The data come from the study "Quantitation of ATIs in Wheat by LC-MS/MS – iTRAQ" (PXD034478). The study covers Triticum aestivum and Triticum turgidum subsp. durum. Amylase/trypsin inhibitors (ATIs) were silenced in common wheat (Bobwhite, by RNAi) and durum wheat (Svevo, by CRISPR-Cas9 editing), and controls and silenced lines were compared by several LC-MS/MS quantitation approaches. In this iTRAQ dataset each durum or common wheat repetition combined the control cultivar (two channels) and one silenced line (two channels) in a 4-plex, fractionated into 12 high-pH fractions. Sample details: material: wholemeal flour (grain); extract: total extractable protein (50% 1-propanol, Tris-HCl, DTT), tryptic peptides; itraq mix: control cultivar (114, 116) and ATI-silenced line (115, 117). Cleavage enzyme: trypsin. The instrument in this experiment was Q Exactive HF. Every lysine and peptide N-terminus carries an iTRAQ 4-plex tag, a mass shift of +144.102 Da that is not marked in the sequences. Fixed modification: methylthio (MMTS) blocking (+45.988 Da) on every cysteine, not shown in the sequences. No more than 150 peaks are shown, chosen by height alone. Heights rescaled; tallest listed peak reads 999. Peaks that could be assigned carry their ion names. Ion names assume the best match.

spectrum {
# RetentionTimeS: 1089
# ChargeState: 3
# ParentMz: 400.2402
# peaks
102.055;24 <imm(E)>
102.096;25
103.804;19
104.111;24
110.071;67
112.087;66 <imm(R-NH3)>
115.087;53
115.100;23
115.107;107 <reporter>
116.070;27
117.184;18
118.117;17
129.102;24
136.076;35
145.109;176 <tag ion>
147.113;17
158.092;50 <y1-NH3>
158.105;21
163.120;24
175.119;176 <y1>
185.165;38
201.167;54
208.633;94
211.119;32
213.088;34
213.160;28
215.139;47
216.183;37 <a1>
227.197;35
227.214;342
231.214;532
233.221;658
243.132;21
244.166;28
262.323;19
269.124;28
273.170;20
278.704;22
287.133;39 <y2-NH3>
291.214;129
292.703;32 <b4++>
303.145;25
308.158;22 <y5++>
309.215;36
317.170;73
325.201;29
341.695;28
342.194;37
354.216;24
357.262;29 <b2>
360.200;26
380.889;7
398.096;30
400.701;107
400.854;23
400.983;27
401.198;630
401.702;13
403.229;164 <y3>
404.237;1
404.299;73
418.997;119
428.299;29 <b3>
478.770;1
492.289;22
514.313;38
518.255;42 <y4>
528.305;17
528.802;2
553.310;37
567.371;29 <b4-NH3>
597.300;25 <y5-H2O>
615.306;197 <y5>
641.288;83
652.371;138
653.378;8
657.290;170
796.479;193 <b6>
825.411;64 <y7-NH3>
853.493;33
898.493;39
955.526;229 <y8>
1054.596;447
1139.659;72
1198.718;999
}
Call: VLARPDVER
Conf.: confident
Close rivals: none in contention
Formula: C49[13C]3H91N16[15N]O15; Calculated mass: 1197.6952 Da; Matched intensity: 22%; Bond coverage: 7 of 8; Order not fixed by the main ion series: V7-E8